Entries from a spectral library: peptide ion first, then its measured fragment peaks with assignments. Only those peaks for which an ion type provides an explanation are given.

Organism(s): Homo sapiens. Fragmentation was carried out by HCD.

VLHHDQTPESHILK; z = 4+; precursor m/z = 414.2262
[110.0720,7207] (Imm-H)
[129.1029,4006] (y_1-18)
[130.0869,2739] (y_1-17)
[147.1134,3857] (y_1)
[185.1656,7241] (a_2)
[199.1086,1262] (int(TP))
[213.1605,1370] (b_2)
[223.1561,1295] (int(LH-28))
[225.0991,1614] (int(SH))
[227.1033,1842] (int(PE))
[244.0934,761] (int(DQ))
[251.1512,3435] (int(LH))
[253.0941,2004] (int(HD))
[260.1979,2861] (y_2)
[275.1265,2861] (int(HH))
[299.1896,1348] (y_5(2+))
[328.1537,802] (int(TPE))
[338.1833,2512] (int(SHI))
[350.2196,968] (b_3)
[365.6849,1169] (b_6(2+))
[373.2814,2084] (y_3)
[381.1524,815] (int(HDQ))
[388.2102,865] (int(LHH))
[390.1527,1914] (int(HHD))
[412.2386,6597] (y_7(2+))
[416.2088,1061] (b_7(2+))
[451.1945,2246] (int(PESH))
[462.7613,755] (y_8(2+))
[481.2454,1068] (y_12(3+))
[503.2372,1724] (int(LHHD))
[510.3441,1137] (y_4)
[518.2124,2898] (int(HHDQ))
[564.2796,3955] (int(PESHI))
[597.3747,3943] (y_5)
[652.8331,1013] (y_11(2+))
[677.3634,2119] (int(PESHIL))
[726.4154,3147] (y_6)
[823.4700,10000] (y_7)
Probability correct: 99%